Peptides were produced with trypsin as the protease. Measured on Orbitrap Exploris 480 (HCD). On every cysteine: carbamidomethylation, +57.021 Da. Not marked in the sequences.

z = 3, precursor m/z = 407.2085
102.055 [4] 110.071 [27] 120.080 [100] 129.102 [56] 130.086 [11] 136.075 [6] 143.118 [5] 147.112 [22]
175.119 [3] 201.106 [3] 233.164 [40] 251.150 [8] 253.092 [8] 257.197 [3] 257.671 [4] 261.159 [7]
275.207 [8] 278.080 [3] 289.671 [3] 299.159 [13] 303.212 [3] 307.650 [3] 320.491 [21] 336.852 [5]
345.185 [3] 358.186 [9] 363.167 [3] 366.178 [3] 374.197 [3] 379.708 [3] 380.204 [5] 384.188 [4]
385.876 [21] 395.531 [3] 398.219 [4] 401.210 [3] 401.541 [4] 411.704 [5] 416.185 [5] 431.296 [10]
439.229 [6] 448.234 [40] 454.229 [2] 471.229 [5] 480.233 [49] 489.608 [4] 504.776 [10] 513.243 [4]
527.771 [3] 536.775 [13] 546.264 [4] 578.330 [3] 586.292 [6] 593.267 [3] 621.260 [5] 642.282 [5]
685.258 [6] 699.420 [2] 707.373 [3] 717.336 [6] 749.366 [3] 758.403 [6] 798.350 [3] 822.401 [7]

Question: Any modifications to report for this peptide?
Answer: Reportable modification: yes; oxidation on M6.

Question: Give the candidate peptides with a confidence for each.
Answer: FLHDEM[Oxidation]GVKK
Conf.: 99%
Could also be: none found

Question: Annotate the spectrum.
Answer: 102.06 imm E; 110.07 imm H; 120.08 imm F; 129.10 y1-H2O; 130.09 y1-NH3; 147.11 y1; 233.16 a2; 251.15 internal-LH; 253.09 internal-HD; 257.20 y2-H2O; 257.67 y5-CH4SO++; 261.16 b2; 275.21 y2; 289.67 y5++; 320.49 y8+++; 345.19 y6-H2O++; 358.19 y9+++; 366.18 internal-LHD; 379.71 y7-CH4SO++; 380.20 b3-H2O; 385.88 precursor-CH4SO+++; 398.22 b3; 411.70 y7++; 431.30 y4; 448.23 y8-CH4SO++; 471.23 y8-H2O++; 480.23 y8++; 504.78 y9-CH4SO++; 513.24 b4; 527.77 y9-H2O++; 536.78 y9++; 578.33 y5; 642.28 b5; 707.37 y6; 758.40 y7-CH4SO; 822.40 y7